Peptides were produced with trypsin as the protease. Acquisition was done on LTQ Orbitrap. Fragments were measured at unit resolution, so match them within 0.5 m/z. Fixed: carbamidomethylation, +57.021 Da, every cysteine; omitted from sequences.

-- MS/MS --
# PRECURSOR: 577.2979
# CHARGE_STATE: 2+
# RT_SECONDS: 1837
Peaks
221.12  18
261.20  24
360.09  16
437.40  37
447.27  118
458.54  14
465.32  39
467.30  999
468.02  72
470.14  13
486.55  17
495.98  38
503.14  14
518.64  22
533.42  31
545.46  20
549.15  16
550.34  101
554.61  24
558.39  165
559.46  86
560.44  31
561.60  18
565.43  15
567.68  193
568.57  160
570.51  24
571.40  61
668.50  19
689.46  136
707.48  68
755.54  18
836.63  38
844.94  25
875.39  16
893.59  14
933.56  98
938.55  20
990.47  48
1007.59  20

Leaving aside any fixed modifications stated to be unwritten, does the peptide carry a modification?
No modifications to list.

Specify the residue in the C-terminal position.
Lysine, symbol K.

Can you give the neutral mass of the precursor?
1152.581 Da, i.e. (m/z − 1.00728) × 2.

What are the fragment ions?
221.12: b2; 261.20: y2; 437.40: a4; 447.27: y4 or b4-18; 465.32: b4; 467.30: y8^2; 495.98: y9^2; 550.34: a5; 558.39: y5-18; 689.46: y6; 707.48: b6; 836.63: y7; 933.56: y8; 990.47: b9-17

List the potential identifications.
YGPFIESVNK [high]

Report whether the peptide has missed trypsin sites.
Missed sites: 0.

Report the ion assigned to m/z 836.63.
m/z 836.63 is identified as y7, representing the last 7 residues (FIESVNK), charge 1+.